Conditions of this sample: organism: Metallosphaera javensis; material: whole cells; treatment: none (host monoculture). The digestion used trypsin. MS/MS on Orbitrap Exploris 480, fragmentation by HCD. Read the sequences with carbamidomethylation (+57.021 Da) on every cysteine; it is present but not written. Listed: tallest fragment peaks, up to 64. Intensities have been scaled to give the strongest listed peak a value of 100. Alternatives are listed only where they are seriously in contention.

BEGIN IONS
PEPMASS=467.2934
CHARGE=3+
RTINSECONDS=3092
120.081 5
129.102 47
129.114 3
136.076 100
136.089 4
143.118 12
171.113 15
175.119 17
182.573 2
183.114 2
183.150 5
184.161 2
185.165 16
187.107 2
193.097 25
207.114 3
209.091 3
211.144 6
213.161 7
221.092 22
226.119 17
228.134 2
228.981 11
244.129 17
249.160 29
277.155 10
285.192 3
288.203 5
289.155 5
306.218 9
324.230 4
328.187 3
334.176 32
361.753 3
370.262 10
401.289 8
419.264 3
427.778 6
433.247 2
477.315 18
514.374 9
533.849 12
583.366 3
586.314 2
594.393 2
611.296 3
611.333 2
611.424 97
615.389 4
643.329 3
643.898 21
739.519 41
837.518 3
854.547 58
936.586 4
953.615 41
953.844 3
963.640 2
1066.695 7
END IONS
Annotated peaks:
* 175.119 = y1
* 288.203 = y2
* 401.289 = y3
* 514.374 = y4
* 611.424 = y5
* 306.218 = y5++
* 739.519 = y6
* 370.262 = y6++
* 854.547 = y7
* 427.778 = y7++
* 953.615 = y8
* 477.315 = y8++
* 1066.695 = y9
* 533.849 = y9++
* 615.389 = y10++
* 643.898 = y11++
* 171.113 = b2
* 334.176 = b3
* 136.089 = y2-NH3++
* 594.393 = y5-NH3
* 361.753 = y6-NH3++
* 837.518 = y7-NH3
* 419.264 = y7-NH3++
* 936.586 = y8-NH3
* 143.118 = a2
* 183.150 = int. PL-CO
* 185.165 = int. IV-CO
* 193.097 = int. GY-CO
* 211.144 = int. PL
* 213.161 = int. IV
* 221.092 = int. GY
* 244.129 = int. DK
* 249.160 = int. YI-CO
* 277.155 = int. YI
* 324.230 = int. PLL
* 328.187 = int. IVD
* 433.247 = int. GYIV
* 129.114 = R immonium
* 136.076 = Y immonium
Possible peptides:
1. LGYIVDKPLLLR [0.99]
Modifications: none | Calculated mass: 1398.8599 Da | Error: -1.1 ppm | Explained intensity: 85% | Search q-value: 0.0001 | Residues whose order the peaks leave open: none